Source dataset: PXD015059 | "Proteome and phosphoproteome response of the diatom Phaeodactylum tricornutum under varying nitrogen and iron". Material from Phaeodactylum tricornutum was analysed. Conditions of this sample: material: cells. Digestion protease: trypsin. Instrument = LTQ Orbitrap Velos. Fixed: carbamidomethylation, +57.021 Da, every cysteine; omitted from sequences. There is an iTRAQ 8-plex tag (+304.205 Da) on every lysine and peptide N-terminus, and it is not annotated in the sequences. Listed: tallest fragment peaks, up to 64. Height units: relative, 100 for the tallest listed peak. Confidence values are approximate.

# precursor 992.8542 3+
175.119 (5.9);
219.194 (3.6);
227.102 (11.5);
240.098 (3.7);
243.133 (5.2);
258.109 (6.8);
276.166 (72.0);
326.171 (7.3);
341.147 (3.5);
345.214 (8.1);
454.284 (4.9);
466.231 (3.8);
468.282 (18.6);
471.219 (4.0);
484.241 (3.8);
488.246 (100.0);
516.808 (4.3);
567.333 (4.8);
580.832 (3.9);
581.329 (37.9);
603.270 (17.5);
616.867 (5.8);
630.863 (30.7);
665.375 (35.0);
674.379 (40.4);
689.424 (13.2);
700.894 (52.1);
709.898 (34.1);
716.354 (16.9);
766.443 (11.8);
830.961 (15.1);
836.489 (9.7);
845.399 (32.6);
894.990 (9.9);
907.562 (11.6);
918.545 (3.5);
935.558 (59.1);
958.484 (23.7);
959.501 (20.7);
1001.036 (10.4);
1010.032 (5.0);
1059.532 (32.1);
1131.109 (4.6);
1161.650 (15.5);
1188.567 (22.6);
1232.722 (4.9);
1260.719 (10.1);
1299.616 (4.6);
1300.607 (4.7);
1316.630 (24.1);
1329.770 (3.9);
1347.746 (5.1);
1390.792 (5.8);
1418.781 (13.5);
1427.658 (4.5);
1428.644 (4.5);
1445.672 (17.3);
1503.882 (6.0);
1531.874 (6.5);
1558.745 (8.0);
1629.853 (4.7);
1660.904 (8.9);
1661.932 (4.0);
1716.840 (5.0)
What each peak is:
m/z 175.119: y1
m/z 276.166: y2
m/z 488.246: y4
m/z 603.270: y5
m/z 716.354: y6
m/z 845.399: y7
m/z 958.484: y8
m/z 1059.532: y9
m/z 1188.567: y10
m/z 1316.630: y11
m/z 1445.672: y12
m/z 1558.745: y13
m/z 1716.840: y15
m/z 689.424: b3
m/z 345.214: b3++
m/z 836.489: b4
m/z 935.558: b5
m/z 468.282: b5++
m/z 516.808: b6++
m/z 1161.650: b7
m/z 581.329: b7++
m/z 1260.719: b8
m/z 630.863: b8++
m/z 1347.746: b9
m/z 674.379: b9++
m/z 1418.781: b10
m/z 709.898: b10++
m/z 1531.874: b11
m/z 766.443: b11++
m/z 1660.904: b12
m/z 830.961: b12++
m/z 894.990: b13++
m/z 959.501: b14++
m/z 1010.032: b15++
m/z 1131.109: b17++
m/z 471.219: y4-NH3
m/z 1299.616: y11-NH3
m/z 1427.658: y12-H2O
m/z 1428.644: y12-NH3
m/z 665.375: b9-H2O++
m/z 700.894: b10-H2O++
m/z 1001.036: b15-H2O++
m/z 907.562: a5
m/z 1232.722: a8
m/z 1390.792: a10
m/z 1503.882: a11
m/z 227.102: int(PE)
m/z 240.098: int(EQ-H2O)
m/z 243.133: int(LE)
m/z 258.109: int(EQ)
m/z 326.171: int(VPE)
m/z 484.241: int(PEVSA)
Possible identities:
  RLDFVPEVSALEQETIQ[Deamidated]IDPDTR - very strong
Elemental formula: C123[13C]7H210N33[15N]O45 | Monoisotopic mass: 2975.5395 Da | Precursor mass error: +0.4 ppm | Cleavages seen: 19 of 22 | Neutral mass: 2975.541 Da | Stretches of unproven order: R1-D3, P20-D21